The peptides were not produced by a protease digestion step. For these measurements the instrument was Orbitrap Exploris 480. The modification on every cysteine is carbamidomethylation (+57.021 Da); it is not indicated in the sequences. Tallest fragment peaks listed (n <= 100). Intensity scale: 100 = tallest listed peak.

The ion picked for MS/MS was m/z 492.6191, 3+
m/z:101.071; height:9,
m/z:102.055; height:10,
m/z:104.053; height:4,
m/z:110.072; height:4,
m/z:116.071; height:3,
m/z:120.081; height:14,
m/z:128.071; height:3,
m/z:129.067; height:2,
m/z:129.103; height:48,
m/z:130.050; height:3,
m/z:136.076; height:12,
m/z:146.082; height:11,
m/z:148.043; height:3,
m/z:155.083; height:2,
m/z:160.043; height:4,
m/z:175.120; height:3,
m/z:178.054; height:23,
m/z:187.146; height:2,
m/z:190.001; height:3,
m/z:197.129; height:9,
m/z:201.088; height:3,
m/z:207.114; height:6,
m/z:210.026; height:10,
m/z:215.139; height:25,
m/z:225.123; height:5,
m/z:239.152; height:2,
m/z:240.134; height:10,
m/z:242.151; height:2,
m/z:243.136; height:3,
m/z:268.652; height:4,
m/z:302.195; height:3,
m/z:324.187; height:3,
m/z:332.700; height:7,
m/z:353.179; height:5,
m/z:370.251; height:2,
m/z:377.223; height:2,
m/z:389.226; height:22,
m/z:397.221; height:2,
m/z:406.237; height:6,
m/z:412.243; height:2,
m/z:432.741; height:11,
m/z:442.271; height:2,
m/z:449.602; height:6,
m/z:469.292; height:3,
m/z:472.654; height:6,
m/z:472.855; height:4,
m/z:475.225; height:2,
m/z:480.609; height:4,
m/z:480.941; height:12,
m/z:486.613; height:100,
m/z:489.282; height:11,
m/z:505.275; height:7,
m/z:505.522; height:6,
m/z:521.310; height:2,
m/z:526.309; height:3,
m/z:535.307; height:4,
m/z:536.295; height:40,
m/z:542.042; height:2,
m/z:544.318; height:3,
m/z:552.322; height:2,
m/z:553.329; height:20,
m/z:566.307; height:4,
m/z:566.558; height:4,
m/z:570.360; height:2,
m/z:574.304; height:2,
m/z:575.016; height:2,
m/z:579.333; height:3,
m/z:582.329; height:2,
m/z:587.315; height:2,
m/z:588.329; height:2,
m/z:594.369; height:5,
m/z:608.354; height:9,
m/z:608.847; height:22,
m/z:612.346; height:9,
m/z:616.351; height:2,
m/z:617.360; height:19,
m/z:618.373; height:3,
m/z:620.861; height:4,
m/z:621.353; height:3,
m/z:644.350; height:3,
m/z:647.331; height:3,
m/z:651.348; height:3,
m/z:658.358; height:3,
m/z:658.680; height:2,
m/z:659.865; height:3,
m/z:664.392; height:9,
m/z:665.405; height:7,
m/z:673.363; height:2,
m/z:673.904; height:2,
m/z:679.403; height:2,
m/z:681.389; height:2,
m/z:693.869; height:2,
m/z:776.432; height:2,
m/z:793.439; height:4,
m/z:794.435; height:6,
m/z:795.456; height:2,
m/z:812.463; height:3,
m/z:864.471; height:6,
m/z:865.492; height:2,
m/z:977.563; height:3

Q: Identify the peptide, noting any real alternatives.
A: ELQKIAEKFSQR-(-0.98) - 99%

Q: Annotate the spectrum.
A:
101.071  Imm-Q
102.055  a1
120.081  Imm-F
201.088  int AE
215.139  a2
225.123  b2-18
242.151  int LQ
243.136  b2
268.652  y4^2+
302.195  y2
324.187  y5-17^2+
332.700  y5^2+
353.179  b3-18
389.226  y3
397.221  y6^2+
432.741  y7^2+
442.271  int KIAE
449.602  y11^3+
486.613  precursor-18^3+
489.282  y8^2+
535.307  b9-18^2+
536.295  y4
544.318  b9^2+
553.329  y9^2+
594.369  b5-18
608.354  y10-18^2+
608.847  y10-17^2+
617.360  y10^2+
664.392  y5
665.405  b6-18
673.904  y11^2+
793.439  y6
794.435  b7-18
812.463  b7
864.471  y7
977.563  y8